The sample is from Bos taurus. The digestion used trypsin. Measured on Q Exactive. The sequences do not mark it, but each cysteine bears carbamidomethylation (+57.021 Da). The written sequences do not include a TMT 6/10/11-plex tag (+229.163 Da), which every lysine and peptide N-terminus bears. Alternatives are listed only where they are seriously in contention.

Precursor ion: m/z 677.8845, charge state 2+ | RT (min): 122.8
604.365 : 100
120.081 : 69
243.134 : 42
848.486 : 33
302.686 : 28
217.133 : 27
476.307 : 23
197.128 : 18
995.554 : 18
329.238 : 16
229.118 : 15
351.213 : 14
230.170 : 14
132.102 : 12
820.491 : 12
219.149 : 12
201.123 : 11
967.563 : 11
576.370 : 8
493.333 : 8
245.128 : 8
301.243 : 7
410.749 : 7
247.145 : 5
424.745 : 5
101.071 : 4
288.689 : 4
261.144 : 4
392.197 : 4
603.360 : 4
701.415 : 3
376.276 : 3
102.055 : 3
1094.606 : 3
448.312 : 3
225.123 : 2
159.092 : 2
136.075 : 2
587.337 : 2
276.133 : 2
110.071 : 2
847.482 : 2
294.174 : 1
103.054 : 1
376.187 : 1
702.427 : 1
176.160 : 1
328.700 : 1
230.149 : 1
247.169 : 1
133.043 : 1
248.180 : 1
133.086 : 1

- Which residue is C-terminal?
  L/I, that is, leucine or isoleucine.

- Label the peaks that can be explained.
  [(132.102, "y_1 +L"), (261.144, "y_2 +E"), (329.238, "b_1 +V"), (476.307, "b_2 +F"), (604.365, "b_3 +Q"), (701.415, "b_4 +P"), (848.486, "b_5 +F"), (995.554, "b_6 +F"), (243.134, "y_2-H2O"), (587.337, "b_3-NH3"), (301.243, "a_1"), (448.312, "a_2"), (576.370, "a_3"), (820.491, "a_5"), (967.563, "a_6"), (201.123, "int. VE-CO"), (217.133, "int. PF-CO"), (219.149, "int. FV-CO"), (229.118, "int. VE"), (245.128, "int. PF"), (247.145, "int. FV"), (276.133, "int. FQ"), (376.187, "int. FVE"), (392.197, "int. PFF"), (101.071, "Q immonium"), (102.055, "E immonium"), (120.081, "F immonium"), (230.170, "cleaved tag")]

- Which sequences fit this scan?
  VFQPFFVEL
Assignment confidence: high

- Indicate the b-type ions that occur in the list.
  b1, b2, b3, b4, b5 and b6.

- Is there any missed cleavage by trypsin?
  None.